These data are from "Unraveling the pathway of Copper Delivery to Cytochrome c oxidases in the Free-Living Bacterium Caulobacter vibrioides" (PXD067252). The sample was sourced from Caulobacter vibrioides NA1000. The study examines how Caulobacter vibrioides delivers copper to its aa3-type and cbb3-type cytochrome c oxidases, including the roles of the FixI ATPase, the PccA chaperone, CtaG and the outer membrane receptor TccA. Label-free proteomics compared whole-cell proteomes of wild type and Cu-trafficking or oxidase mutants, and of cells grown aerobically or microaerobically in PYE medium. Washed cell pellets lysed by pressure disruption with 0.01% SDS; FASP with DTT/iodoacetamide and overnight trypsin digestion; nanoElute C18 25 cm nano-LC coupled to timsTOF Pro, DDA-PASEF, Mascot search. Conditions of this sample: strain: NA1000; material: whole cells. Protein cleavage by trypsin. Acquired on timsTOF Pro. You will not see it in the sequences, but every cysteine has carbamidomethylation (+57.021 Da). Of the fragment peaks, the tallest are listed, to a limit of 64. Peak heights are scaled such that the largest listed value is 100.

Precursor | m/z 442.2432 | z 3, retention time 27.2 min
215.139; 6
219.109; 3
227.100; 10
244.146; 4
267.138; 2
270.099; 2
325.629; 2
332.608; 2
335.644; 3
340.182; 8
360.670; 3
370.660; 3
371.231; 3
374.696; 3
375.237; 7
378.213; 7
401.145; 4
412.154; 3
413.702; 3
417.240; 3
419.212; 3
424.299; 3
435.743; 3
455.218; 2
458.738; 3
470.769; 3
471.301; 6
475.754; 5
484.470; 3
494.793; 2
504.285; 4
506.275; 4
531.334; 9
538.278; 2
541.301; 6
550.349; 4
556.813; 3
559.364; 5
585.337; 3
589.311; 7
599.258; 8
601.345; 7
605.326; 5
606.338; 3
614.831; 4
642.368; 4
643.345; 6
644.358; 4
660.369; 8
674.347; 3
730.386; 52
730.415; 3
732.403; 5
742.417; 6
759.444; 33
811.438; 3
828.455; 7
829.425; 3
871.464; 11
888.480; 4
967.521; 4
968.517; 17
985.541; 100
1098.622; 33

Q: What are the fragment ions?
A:
- 531.334: y4
- 660.369: y5 +E
- 759.444: y6 +V
- 888.480: y7 +E
- 985.541: y8 +P
- 1098.622: y9 +L
- 227.100: b2 +PE
- 340.182: b3 +L
- 642.368: y5-H2O
- 643.345: y5-NH3
- 742.417: y6-NH3
- 871.464: y7-NH3
- 435.743: y7-H2O^2
- 967.521: y8-H2O
- 968.517: y8-NH3
- 541.301: y9-NH3^2
- 605.326: y10-H2O^2

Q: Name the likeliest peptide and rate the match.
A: PELPEVETVRR [very high, 99%]